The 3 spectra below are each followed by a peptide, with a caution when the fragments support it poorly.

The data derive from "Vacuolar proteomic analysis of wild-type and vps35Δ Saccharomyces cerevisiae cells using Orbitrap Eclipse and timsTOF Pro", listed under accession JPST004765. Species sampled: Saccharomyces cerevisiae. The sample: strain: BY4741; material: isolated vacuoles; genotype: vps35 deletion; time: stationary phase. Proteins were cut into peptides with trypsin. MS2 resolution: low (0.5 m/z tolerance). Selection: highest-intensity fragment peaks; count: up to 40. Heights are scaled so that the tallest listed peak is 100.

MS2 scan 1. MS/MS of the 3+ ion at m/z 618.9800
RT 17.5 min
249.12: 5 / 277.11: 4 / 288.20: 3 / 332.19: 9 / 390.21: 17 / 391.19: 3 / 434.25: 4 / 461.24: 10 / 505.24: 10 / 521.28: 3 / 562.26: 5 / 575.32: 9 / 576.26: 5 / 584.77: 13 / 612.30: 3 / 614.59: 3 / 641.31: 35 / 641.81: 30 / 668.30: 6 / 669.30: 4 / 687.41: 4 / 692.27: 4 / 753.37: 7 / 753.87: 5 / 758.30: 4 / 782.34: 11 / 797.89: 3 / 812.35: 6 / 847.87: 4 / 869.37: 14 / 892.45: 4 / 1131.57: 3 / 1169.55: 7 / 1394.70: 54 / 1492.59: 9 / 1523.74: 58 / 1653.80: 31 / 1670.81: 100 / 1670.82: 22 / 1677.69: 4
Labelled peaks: 1523.74 y_13, 1394.70 y_12, 641.31 y_11 2+, 584.77 y_10 2+, 461.24 b_4, 332.19 b_3, 575.32 b_5, 753.37 y_13-H2O 2+, 288.20 b_5 2+, 612.30 b_11 2+
Plausible peptides:
1. M(+15.99)IAENIFSTLSIAWDK (0.90)
Precursor neutral mass: 1853.918 Da

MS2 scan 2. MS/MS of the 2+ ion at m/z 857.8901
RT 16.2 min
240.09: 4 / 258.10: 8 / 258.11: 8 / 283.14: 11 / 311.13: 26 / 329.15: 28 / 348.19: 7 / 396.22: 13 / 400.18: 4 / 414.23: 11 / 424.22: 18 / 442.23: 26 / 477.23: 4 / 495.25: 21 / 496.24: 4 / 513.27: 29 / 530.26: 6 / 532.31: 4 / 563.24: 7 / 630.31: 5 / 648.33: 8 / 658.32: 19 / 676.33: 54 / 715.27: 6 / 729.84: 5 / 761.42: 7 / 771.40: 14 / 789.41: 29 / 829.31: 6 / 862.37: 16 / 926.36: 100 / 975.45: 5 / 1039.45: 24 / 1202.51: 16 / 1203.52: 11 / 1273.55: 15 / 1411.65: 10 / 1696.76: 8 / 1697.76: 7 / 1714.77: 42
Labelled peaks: 926.36 y_7, 676.33 b_6, 789.41 b_7, 442.23 b_4, 1039.45 y_8, 658.32 b_6-H2O, 424.22 b_4-H2O, 1273.55 y_10, 771.40 b_7-H2O, 414.23 a_4, 1411.65 b_12, 648.33 a_6, 761.42 a_7
Plausible peptides:
1. (-17.03)-QIGC(+57.02)YALDSKEYER (0.85)
2. none of these (0.15)
Precursor neutral mass: 1713.766 Da

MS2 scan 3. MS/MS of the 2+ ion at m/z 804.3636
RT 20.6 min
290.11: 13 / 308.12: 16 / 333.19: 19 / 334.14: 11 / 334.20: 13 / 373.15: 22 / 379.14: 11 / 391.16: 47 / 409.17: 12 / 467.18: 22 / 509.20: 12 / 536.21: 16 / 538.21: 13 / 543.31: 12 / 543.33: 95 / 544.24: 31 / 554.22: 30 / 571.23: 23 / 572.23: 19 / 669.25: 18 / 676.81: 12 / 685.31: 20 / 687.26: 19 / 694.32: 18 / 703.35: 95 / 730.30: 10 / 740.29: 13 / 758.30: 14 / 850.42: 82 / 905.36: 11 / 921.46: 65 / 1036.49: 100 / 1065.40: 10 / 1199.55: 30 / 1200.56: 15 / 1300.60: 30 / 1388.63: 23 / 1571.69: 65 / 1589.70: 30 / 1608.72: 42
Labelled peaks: 1036.49 b_9, 703.35 b_6, 850.42 b_7, 391.16 y_3-H2O, 1199.55 b_10, 554.22 y_4-H2O, 685.31 b_6-H2O, 1200.56 b_10 M+1, 758.30 y_6, 740.29 y_6-H2O, 538.21 b_5-H2O, 409.17 y_3, 905.36 y_7
Plausible peptides:
1. GNLRDFM(+15.99)DAYYAR (0.70)
2. GNLRDFM(+15.99)ADYYAR (0.20)
Two adjacent residues could be the other way round.
Precursor neutral mass: 1606.713 Da